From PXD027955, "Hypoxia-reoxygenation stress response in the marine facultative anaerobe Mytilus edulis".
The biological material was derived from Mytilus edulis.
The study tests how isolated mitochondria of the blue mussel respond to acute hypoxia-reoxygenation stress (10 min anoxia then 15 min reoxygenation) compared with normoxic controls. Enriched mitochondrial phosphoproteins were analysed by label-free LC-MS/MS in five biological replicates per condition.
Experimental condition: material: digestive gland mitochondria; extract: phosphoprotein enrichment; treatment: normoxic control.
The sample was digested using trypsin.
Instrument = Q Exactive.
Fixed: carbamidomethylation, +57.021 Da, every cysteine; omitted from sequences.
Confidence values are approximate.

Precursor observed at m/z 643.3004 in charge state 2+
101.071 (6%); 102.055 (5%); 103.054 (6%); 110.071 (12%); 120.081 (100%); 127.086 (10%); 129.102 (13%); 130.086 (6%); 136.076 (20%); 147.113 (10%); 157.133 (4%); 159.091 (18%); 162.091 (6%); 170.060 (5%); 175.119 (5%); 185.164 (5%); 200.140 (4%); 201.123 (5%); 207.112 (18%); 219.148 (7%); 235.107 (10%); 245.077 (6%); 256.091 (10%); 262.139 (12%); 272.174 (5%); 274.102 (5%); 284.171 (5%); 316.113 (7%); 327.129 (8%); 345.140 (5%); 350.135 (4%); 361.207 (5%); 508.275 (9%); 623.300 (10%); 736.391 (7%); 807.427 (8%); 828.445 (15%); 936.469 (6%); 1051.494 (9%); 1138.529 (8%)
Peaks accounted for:
ion	m/z
y1	147.113
y2	262.139
y3	361.207
y4	508.275
y5	623.300
y6	736.391
y7	807.427
y8	936.469
y9	1051.494
y10	1138.529
b2	235.107
b3	350.135
y1-H2O	129.102
y1-NH3	130.086
a2	207.112
internal-DE	245.077
internal-DEA	316.113
immonium E	102.055
immonium F	120.081
Putative peptide: FSDEAIDFVDK
Est. probability: 0.99
Modified residues: none; Cleavages seen: 10 of 10; Source protein: mitogen-activated protein kinase kinase (MEDL_66956, A0A8S3VCR2); Organism: Mytilus edulis; Residues the ladder does not order: none